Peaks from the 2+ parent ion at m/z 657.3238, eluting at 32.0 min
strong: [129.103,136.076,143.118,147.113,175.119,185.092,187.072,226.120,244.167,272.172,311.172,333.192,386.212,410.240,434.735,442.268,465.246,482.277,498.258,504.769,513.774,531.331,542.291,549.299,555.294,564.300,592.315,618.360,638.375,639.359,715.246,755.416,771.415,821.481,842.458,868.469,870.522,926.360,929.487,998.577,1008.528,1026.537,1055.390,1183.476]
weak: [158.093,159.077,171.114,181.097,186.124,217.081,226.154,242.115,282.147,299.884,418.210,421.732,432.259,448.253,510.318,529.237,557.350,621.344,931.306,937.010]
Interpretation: DATPSSHSVVSAR (99%)
Molecular formula: C53H88N18O21
Calculated monoisotopic mass: 1312.6371 Da
Matched intensity: 38%
Backbone bonds with an ion: 10 of 12
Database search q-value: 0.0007
From protein: Programmed cell death protein 4 (g.15181, A0A1B6FUN2)
Residues: 58-70
Order not fixed by the main ion series: D1-A2, S11-A12
Peak annotations: 158.093 [y1-NH3]; 159.077 [a2]; 175.119 [y1]; 187.072 [b2]; 333.192 [y3]; 421.732 [y8++]; 432.259 [y4]; 465.246 [y9++]; 504.769 [y10-H2O++]; 513.774 [y10++]; 531.331 [y5]; 555.294 [y11-H2O++]; 564.300 [y11++]; 618.360 [y6]; 755.416 [y7]; 842.458 [y8]; 929.487 [y9]; 1008.528 [y10-H2O]; 1026.537 [y10]

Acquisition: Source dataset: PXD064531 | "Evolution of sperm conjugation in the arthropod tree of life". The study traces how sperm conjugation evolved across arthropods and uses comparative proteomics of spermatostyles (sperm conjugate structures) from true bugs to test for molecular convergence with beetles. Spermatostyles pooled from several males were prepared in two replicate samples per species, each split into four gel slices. Conditions of this sample: organism: Cuerna striata; material: spermatostyles (pooled from several males); extract: SDS-PAGE gel slice, in-gel tryptic digest; fraction: gel slice 2. Protein cleavage by trypsin. Run on Orbitrap Fusion Lumos.